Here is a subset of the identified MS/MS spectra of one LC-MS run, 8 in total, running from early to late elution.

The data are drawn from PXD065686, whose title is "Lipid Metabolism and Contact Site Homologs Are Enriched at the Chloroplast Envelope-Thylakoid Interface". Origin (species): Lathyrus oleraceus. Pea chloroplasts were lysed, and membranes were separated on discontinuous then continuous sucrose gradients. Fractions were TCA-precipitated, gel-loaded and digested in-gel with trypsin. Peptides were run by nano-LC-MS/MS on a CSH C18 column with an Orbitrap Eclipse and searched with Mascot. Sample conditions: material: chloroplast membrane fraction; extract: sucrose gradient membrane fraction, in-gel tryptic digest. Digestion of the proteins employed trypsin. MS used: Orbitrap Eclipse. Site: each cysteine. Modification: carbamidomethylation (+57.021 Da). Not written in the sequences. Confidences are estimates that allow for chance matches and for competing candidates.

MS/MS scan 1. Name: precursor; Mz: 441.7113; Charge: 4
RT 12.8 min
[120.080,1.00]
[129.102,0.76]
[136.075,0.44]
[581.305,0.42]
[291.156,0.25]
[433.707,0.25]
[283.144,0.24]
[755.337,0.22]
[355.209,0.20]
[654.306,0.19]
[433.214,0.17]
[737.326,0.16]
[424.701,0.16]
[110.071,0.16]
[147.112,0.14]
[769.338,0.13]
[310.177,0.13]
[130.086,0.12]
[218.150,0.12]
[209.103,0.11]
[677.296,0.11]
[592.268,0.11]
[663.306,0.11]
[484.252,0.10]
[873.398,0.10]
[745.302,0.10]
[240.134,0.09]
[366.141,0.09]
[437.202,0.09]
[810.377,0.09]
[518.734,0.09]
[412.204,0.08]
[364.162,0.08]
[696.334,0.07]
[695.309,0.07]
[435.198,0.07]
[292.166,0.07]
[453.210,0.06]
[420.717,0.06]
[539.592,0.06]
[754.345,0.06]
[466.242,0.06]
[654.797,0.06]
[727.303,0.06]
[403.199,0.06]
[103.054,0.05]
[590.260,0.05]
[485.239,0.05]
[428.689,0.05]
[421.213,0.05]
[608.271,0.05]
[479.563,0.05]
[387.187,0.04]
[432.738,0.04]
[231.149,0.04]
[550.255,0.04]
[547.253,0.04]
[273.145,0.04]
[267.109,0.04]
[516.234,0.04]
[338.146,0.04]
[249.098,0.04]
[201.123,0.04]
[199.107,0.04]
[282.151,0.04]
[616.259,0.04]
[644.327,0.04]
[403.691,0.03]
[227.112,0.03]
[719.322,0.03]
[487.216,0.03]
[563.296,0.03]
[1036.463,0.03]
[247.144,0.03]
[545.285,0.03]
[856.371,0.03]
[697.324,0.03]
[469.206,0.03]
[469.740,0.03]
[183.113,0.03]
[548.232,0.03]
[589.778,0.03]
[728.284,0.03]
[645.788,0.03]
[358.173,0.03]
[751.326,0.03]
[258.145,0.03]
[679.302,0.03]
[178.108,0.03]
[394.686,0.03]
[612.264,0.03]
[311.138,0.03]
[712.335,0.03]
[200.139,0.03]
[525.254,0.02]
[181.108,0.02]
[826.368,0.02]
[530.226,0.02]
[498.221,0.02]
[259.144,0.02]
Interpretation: FYKEEEKNDPEHAK
Match confidence: 99%
Precursor mass error: -0.1 ppm
Residues the ladder does not order: none
Peak labels:
110.07: imm H
120.08: imm F
129.10: y1-H2O
130.09: y1-NH3
136.08: imm Y
147.11: y1
178.11: y3++
181.11: int HA-CO
200.14: y2-H2O
201.12: y2-NH3
209.10: int HA
218.15: y2
240.13: int KE-H2O
249.10: int EH-H2O
258.15: int KE
267.11: int EH
282.15: y5-H2O++
283.14: a2
291.16: y5++
292.17: int YK
311.14: b2
338.15: int EHA
355.21: y3
358.17: int KND
364.16: int PEH
387.19: int KEE
403.20: int YKE-H2O
421.21: int YKE
435.20: int PEHA
466.24: y4-H2O
469.74: y8++
484.25: y4
485.24: y12+++
487.22: int EKND
516.23: b12+++
525.25: y9-H2O++
539.59: y13+++
550.26: int YKEE
563.30: y5-H2O
581.31: y5
589.78: y10-H2O++
592.27: b9++
654.31: y11-H2O++
654.80: y11-NH3++
663.31: y11++
696.33: y6
697.32: b5
810.38: y7
826.37: b6

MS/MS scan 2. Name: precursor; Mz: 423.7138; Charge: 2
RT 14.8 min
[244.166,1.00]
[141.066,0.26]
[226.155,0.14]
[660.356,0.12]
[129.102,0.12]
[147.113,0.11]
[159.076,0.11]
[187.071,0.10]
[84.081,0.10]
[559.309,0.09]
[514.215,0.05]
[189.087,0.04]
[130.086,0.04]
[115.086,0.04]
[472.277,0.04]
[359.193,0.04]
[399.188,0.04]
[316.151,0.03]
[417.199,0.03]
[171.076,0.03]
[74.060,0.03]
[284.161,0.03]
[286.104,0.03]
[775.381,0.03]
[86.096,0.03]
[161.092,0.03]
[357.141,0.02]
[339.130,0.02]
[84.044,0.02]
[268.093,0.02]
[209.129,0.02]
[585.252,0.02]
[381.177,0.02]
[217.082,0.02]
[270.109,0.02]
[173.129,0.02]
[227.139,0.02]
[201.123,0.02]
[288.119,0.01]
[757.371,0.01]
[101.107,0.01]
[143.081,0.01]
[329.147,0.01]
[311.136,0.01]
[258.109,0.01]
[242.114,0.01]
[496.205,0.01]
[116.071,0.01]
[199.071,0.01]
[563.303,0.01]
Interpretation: ADTSLDPK
Match confidence: 99%
Precursor mass error: -0.0 ppm
Residues the ladder does not order: none
Peak labels:
74.06: imm T
84.08: imm K-NH3
86.10: imm L/I
101.11: imm K
129.10: y1-H2O
130.09: y1-NH3
147.11: y1
159.08: a2
161.09: int TS-CO
171.08: int TS-H2O
173.13: int SL-CO
187.07: b2
189.09: int TS
199.07: int DT-H2O
201.12: int SL
217.08: int DT
226.16: y2-H2O
227.14: y2-NH3
244.17: y2
270.11: b3-H2O
288.12: b3
316.15: int SLD
357.14: b4-H2O
359.19: y3
417.20: int DTSL
472.28: y4
559.31: y5
585.25: b6-H2O
660.36: y6
757.37: y7-H2O
775.38: y7

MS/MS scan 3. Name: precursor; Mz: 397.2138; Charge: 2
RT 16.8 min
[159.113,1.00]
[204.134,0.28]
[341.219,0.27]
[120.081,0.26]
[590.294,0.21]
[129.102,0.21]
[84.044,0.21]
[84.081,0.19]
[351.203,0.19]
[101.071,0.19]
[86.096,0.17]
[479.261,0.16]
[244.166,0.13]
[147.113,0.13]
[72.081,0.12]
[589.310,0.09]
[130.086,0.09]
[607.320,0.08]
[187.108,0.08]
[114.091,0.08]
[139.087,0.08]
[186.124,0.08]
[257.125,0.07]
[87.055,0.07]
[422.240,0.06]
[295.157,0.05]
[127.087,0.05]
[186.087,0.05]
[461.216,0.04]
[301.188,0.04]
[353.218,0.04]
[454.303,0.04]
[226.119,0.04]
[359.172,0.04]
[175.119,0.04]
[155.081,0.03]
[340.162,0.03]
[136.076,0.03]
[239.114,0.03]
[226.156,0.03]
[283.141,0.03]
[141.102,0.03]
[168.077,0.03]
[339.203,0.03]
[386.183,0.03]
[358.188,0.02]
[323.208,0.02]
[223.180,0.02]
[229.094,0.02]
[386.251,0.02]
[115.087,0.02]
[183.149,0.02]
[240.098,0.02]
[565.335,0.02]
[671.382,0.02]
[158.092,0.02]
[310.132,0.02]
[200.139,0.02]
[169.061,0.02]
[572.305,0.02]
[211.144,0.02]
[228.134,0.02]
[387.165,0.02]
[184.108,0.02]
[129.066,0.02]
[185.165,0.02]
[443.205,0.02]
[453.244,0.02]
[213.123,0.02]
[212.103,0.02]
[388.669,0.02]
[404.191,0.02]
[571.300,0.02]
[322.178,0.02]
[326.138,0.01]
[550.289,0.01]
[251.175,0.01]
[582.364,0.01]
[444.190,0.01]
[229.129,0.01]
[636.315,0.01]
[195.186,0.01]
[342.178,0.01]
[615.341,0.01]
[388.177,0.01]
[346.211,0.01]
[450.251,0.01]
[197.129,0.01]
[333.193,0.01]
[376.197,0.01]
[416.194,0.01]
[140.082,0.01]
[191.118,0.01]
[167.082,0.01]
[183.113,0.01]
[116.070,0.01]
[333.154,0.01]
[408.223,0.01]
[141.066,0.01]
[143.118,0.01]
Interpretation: SVQGAFGK
Match confidence: 99%
Precursor mass error: +0.1 ppm
Residues the ladder does not order: S1-V2
Peak labels:
72.08: imm V
84.04: imm Q-NH3
84.08: imm K-NH3
101.07: imm Q
120.08: imm F
129.07: int GA
129.10: y1-H2O
130.09: y1-NH3
147.11: y1
158.09: int QG-CO
159.11: a2
186.09: int QG
186.12: y2-H2O
187.11: b2
200.14: int VQ-CO
204.13: y2
228.13: int VQ
257.13: int QGA
333.15: int GAFG
333.19: y3-H2O
351.20: y3
404.19: int QGAF
422.24: y4
479.26: y5
590.29: b6
607.32: y6

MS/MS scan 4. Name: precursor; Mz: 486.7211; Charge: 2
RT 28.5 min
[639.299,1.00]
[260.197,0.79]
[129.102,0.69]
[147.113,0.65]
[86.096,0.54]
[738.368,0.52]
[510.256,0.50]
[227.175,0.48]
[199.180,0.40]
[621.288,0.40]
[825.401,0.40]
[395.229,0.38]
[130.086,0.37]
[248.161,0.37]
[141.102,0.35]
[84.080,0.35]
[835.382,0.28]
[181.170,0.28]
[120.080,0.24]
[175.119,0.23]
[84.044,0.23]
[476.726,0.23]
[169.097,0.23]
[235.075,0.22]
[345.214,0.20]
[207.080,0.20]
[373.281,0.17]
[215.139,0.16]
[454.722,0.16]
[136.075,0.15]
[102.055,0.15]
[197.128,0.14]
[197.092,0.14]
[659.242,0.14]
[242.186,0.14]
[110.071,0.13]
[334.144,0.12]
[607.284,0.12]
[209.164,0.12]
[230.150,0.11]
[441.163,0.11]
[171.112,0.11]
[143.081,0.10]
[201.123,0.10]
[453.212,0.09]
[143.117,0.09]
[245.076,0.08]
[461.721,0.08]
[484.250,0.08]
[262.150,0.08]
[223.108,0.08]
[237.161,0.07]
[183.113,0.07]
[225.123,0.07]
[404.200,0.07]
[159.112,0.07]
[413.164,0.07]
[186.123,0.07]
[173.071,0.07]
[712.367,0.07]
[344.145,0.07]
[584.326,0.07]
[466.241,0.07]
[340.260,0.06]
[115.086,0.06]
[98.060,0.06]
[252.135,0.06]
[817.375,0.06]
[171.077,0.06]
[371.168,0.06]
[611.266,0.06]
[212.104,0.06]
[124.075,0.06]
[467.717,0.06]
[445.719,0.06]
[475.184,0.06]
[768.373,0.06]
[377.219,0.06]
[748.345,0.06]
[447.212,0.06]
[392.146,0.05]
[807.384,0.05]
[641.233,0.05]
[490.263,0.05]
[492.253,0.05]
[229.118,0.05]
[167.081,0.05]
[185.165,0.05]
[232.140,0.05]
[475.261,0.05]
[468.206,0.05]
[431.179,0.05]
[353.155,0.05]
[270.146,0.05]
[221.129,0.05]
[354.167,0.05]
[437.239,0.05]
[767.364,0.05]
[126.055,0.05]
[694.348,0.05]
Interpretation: M(+15.99)SVEDFTK
Match confidence: 99%
Precursor mass error: +0.7 ppm
Residues the ladder does not order: none
Peak labels:
84.04: imm E-H2O
84.08: imm K-NH3
102.06: imm E
120.08: imm F
129.10: y1-H2O
130.09: y1-NH3
147.11: y1
171.08: b2-CH4SO
207.08: a2
230.15: y2-H2O
235.08: b2
248.16: y2
270.15: b3-CH4SO
334.14: b3
344.15: int VED
377.22: y3-H2O
392.15: int EDF
395.23: y3
404.20: y7-H2O++
431.18: int SVED
454.72: precursor-CH4SO++
510.26: y4
621.29: y5-H2O
639.30: y5
738.37: y6
807.38: y7-H2O
825.40: y7

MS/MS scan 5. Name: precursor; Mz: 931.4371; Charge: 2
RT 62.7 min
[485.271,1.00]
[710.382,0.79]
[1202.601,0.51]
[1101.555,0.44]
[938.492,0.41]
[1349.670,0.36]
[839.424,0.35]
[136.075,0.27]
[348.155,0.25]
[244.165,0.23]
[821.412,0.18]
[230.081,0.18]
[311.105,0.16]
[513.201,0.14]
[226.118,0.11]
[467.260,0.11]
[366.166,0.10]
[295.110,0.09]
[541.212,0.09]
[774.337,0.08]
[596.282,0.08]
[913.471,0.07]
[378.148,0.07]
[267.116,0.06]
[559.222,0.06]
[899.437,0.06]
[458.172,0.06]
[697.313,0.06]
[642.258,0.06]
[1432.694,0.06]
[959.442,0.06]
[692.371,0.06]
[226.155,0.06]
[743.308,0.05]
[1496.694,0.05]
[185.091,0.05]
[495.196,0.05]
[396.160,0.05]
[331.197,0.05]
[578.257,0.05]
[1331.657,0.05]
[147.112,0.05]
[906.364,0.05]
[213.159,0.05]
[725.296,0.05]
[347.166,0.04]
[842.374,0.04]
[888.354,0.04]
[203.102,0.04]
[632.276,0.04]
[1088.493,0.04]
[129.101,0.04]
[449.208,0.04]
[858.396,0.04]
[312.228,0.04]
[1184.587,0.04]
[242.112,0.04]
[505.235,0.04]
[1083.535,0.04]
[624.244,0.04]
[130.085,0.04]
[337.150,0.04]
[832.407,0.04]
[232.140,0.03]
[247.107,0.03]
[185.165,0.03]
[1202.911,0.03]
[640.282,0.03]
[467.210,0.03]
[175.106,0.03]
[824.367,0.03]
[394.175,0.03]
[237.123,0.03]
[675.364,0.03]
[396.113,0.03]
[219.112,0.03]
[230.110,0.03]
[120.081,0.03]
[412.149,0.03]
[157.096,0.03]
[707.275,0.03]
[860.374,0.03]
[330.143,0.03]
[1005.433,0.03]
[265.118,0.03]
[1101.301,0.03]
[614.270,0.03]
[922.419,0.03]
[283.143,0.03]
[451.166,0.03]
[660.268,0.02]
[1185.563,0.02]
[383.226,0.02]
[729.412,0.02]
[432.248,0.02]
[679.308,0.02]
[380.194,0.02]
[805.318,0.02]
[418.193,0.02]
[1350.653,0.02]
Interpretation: TTYM(+15.99)FTYVEPQPGSPK
Match confidence: 99%
Precursor mass error: -0.4 ppm
Residues the ladder does not order: P10-Q11, P12-G13
Peak labels:
120.08: imm F
129.10: y1-H2O
130.09: y1-NH3
136.08: imm Y
147.11: y1
175.11: a2
185.09: b2-H2O
203.10: b2
226.12: int PQ
226.16: y2-H2O
237.12: int TY-CO
242.11: int PGS
244.17: y2
247.11: int TY-H2O
265.12: int TY
267.12: int M(+15.99)F-CO
295.11: int M(+15.99)F
311.11: int YM(+15.99)
331.20: y3
348.16: b3-H2O
366.17: b3
378.15: int M(+15.99)FT-H2O
380.19: int PQPG
396.16: int M(+15.99)FT
458.17: int YM(+15.99)F
467.26: y5-H2O
485.27: y5
513.20: b4
559.22: int TYM(+15.99)F
632.28: a5
642.26: b5-H2O
660.27: b5
692.37: y7-H2O
697.31: b6-CH4SO
710.38: y7
743.31: b6-H2O
821.41: y8-H2O
839.42: y8
860.37: b7-CH4SO
899.44: precursor-CH4SO++
906.36: b7-H2O
938.49: y9
959.44: b8-CH4SO
1005.43: b8-H2O
1083.54: y10-H2O
1088.49: b9-CH4SO
1101.56: y10
1184.59: y11-H2O
1202.60: y11
1331.66: y12-H2O
1349.67: y12
1496.69: y13

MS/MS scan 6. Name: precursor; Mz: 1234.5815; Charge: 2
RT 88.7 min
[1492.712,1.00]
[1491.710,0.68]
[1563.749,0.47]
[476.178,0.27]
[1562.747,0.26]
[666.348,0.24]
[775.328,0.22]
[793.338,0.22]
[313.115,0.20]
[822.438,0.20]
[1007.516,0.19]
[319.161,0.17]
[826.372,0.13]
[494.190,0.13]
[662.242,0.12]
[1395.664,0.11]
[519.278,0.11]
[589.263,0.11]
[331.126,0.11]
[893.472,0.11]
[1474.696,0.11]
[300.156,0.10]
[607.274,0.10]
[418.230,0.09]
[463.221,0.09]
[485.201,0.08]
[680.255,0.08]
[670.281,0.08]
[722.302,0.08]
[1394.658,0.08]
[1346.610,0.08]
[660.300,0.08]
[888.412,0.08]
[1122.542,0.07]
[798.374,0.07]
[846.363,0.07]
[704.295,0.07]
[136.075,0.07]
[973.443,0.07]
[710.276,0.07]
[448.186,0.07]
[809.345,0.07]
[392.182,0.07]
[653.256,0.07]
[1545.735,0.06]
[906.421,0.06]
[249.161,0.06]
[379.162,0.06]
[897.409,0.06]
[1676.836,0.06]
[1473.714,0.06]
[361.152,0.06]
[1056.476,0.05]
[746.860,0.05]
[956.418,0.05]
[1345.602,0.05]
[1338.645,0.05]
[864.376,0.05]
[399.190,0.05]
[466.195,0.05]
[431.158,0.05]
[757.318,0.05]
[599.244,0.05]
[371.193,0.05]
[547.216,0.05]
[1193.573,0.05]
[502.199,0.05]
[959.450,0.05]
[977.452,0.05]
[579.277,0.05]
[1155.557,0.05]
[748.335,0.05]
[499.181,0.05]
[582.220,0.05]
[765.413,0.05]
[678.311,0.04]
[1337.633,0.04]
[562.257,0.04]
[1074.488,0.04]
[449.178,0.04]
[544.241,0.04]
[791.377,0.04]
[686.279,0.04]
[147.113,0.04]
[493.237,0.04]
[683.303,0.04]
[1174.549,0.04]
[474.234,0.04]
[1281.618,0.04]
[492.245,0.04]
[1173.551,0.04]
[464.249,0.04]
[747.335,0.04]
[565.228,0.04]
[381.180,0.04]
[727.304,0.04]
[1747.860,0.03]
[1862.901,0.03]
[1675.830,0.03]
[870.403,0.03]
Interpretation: DGGTYIDAIAPGGSADNAGVFTVGDK
Match confidence: 99%
Precursor mass error: -0.8 ppm
Residues the ladder does not order: D1-T4, G13-S14, G24-D25
Peak labels:
136.08: imm Y
147.11: y1
300.16: int IDA
313.12: b4-H2O
319.16: y3
331.13: b4
371.19: int DAIA
379.16: int GGTY
392.18: int YID
418.23: y4
463.22: int YIDA
466.20: a5
476.18: b5-H2O
485.20: int PGGSAD
494.19: b5
519.28: y5
579.28: a6
589.26: b6-H2O
607.27: b6
666.35: y6
704.30: b7-H2O
722.30: b7
765.41: y7
775.33: b8-H2O
793.34: b8
822.44: y8
888.41: b9-H2O
893.47: y9
906.42: b9
959.45: b10-H2O
977.45: b10
1007.52: y10
1122.54: y11
1193.57: y12
1337.63: y14
1338.65: y14 13C
1346.61: b15
1394.66: y15
1395.66: y15 13C
1474.70: y16-NH3
1491.71: y16
1492.71: y16 13C
1545.74: y17-NH3
1562.75: y17
1563.75: y17 13C
1675.83: y18
1676.84: y18 13C

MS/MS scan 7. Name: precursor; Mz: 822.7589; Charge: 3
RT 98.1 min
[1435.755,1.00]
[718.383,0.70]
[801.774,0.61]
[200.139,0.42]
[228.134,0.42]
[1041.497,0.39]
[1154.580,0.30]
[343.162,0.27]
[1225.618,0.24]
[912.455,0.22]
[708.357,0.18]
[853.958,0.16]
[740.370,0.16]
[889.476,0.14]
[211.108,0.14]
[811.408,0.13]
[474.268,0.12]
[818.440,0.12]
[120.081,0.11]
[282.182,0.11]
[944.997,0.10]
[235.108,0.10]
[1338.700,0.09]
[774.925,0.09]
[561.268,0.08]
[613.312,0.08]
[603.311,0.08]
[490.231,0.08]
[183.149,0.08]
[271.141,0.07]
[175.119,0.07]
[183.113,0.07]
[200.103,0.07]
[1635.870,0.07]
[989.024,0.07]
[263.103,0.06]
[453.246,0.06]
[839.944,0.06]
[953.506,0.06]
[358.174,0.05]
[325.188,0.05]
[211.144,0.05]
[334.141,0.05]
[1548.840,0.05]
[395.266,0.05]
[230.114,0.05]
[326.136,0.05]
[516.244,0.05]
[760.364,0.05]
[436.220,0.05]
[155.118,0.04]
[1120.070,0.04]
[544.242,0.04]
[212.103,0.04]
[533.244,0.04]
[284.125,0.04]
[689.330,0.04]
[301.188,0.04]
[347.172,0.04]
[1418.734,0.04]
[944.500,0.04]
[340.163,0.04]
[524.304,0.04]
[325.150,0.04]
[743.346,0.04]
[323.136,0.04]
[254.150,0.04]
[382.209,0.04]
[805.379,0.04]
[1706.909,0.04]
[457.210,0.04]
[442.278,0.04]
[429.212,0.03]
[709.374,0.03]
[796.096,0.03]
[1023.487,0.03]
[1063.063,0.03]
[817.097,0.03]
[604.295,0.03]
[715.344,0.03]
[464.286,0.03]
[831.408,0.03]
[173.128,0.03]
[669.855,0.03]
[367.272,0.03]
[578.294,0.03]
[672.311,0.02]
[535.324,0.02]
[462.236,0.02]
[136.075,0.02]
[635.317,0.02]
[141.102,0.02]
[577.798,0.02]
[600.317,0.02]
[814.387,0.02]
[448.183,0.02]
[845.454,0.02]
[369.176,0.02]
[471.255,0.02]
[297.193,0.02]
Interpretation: NLDFAQAASLPLAIETAHEGLER
Match confidence: 99%
Precursor mass error: -0.1 ppm
Residues the ladder does not order: N1-L2, G20-E22
Peak labels:
120.08: imm F
175.12: y1
183.15: int LP-CO
200.10: int AQ
200.14: a2
211.11: b2-NH3
211.14: int LP
212.10: int AAS-H2O
228.13: b2
230.11: int AAS
235.11: int DF-CO
263.10: int DF
271.14: int AQA
282.18: int PLA
325.15: b3-H2O
326.14: b3-NH3
334.14: int DFA
343.16: b3
347.17: int FAQ
358.17: int QAAS
395.27: int LPLA
462.24: a4
474.27: y4
490.23: b4
544.24: b5-NH3
561.27: b5
577.80: y10++
578.29: y10++ 13C
603.31: y5
613.31: y11++
669.86: y12++
689.33: b6
709.37: y13-H2O++
718.38: y13++
740.37: y6
760.36: b7
774.93: y14++
811.41: y7
818.44: y15++
831.41: b8
853.96: y16++
889.48: y17++
912.46: y8
944.50: y18-H2O++
945.00: y18-NH3++
953.51: y18++
989.02: y19++
1023.49: y9-H2O
1041.50: y9
1120.07: y21++
1154.58: y10
1225.62: y11
1338.70: y12
1418.73: y13-NH3
1435.76: y13
1548.84: y14
1635.87: y15
1706.91: y16

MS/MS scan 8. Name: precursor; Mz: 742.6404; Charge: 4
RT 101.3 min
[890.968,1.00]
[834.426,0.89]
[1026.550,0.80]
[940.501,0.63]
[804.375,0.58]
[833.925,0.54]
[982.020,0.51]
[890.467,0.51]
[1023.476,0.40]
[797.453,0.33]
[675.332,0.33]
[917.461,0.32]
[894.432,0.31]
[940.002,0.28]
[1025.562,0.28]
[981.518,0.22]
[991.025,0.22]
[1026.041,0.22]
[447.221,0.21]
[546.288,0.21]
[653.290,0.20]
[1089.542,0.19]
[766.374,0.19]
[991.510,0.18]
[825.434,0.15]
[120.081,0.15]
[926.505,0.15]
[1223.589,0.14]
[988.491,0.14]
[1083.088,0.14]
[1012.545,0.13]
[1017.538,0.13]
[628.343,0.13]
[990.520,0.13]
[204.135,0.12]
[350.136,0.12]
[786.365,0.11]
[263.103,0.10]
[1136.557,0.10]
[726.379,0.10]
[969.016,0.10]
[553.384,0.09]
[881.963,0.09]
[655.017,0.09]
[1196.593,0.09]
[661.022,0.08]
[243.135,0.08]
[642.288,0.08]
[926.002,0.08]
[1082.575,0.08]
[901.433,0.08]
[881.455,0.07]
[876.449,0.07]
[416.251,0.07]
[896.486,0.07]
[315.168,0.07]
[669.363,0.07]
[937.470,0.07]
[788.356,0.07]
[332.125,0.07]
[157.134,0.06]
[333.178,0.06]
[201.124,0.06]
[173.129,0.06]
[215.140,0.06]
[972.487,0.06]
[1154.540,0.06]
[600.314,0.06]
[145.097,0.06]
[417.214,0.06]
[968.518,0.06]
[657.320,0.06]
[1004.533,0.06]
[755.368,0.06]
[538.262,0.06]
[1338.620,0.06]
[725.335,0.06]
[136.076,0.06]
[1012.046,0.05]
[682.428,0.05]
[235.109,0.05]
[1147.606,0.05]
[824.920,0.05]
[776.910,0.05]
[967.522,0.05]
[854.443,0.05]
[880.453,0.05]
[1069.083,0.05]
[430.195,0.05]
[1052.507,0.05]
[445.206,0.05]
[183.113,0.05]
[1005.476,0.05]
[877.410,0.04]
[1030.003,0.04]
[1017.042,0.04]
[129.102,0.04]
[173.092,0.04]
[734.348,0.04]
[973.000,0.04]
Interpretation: RLLGIEDLDGPTRDDLVTALEEVNEGK
Match confidence: 99%
Precursor mass error: +4.3 ppm
Residues the ladder does not order: R1-I5, L8-D9, P11-R13, G26-K27
Peak labels:
129.10: y1-H2O
145.10: int TA-CO
173.09: int TA
173.13: int VT-CO
183.11: int VT-H2O
201.12: int VT
204.14: y2
215.14: int IE-CO
243.14: int IE
315.17: y3-H2O
333.18: y3
430.20: y4-NH3
447.22: y4
546.29: y5
553.38: b5
657.32: y6-H2O
675.33: y6
682.43: b6
766.37: y14++
786.37: y7-H2O
797.45: b7
804.38: y7
824.92: b15-H2O++
833.93: b15++
834.43: b15++ 13C
881.46: b16-H2O++
881.96: b16-NH3++
890.47: b16++
890.97: b16++ 13C
917.46: y8
940.00: b17++
940.50: b17++ 13C
981.52: b18-H2O++
982.02: b18-NH3++
988.49: y9
990.52: b18++
991.03: b18++ 13C
1017.04: b19-H2O++
1017.54: b19-NH3++
1025.56: b9
1026.04: b19++
1082.58: b10
1089.54: y10
Another precursor seems to contribute: FDSLEQLDEFSR (2+, m/z 743.35): b2 263.10, b3 350.14, y4 538.26, y5 653.29, y7 894.43, y8 1023.48, y9 1136.56, y10 1223.59, y11 1338.62